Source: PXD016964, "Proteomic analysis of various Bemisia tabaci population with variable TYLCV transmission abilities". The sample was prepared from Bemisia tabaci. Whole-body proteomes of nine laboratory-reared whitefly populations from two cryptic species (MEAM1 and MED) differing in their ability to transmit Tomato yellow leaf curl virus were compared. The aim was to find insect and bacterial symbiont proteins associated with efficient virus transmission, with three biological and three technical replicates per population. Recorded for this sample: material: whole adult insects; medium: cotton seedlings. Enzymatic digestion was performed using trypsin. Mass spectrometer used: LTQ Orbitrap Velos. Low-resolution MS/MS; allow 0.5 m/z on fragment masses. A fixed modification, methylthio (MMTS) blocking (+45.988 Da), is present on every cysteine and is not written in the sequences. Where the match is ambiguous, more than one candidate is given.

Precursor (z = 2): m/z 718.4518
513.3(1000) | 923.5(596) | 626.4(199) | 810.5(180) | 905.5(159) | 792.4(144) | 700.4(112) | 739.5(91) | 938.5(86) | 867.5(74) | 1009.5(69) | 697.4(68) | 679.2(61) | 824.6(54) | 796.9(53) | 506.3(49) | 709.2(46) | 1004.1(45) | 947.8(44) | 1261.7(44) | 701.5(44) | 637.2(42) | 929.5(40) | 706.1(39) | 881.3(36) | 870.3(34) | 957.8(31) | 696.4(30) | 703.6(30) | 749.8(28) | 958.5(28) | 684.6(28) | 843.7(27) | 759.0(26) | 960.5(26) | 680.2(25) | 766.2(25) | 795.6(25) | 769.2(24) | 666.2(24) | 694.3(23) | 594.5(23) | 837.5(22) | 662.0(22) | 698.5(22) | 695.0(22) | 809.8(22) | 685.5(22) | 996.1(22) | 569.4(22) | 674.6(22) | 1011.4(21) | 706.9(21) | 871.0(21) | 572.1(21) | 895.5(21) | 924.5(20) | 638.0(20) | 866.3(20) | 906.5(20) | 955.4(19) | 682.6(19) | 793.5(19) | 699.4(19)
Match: LSLIAAQLIPQIR
Estimated confidence: secure
Modifications: none | Chemical formula: C66H118N18O17 | Theoretical neutral mass: 1434.8922 Da | Bond coverage: 6 of 12 | Protein: V-type proton ATPase subunit E (BEMITA_LOCUS3515, A0A9P0EYC2) | Taxon: Bemisia tabaci | Precursor neutral mass: 1434.889 Da | Stretches of unproven order: L1-A5, P10-I12
Annotation: 513.3 [y(4)]; 569.4 [b(6)]; 626.4 [y(5)]; 697.4 [b(7)]; 698.5 [b(7) M+1]; 739.5 [y(6)]; 792.4 [b(8)-H2O]; 810.5 [b(8)]; 867.5 [y(7)]; 895.5 [a(9)]; 905.5 [b(9)-H2O]; 923.5 [b(9)]; 924.5 [b(9) M+1]; 938.5 [y(8)]; 1261.7 [b(12)]